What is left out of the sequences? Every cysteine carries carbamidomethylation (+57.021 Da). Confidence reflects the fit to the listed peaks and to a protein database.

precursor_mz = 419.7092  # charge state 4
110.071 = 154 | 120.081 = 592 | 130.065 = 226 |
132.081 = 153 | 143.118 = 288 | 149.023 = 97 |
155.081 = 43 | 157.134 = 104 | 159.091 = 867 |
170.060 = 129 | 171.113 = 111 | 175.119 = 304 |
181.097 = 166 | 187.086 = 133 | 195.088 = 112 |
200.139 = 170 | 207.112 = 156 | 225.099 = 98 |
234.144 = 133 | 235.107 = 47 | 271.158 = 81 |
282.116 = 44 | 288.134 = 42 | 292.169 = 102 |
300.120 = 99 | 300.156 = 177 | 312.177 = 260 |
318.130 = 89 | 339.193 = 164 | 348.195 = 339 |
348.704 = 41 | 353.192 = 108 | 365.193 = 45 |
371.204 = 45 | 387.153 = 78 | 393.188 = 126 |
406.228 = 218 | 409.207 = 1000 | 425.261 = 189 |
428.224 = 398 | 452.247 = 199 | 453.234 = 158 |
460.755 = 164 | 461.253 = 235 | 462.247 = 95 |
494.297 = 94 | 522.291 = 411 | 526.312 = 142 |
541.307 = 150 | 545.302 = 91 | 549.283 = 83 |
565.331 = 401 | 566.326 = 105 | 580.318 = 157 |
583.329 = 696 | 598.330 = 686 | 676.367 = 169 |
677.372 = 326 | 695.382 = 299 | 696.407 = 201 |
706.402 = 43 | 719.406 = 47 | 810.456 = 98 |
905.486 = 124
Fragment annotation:
- imm(W), 159.09
- y5, 583.33
- imm(F), 120.08
- y1, 175.12
- y2, 312.18
- y6, 696.41
- y3, 425.26
- y8-H2O^2, 460.76
- a2, 207.11
- imm(H), 110.07
- y4, 526.31
- y5^2, 292.17
- SET-H2O internal, 300.12
- y7, 810.46
- SET internal, 318.13
- b2, 235.11
Peptide candidates:
1. FSSETWQNLGTLHR (almost certain, 99%)
Mods: none | Formula: C74H110N22O23 | Calculated monoisotopic mass: 1674.8114 Da | Share of listed intensity explained: 32% | Bonds covered: 8 of 13 | Protein: Putative protein-lysine deacylase ABHD14B (ABHD14B, Q96IU4) | Residues: 43-56 | Order taken from the database: F1-S2, S3-Q7

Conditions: Sample organism: Homo sapiens. Proteolysis was carried out with trypsin. The spectra were recorded with HCD fragmentation.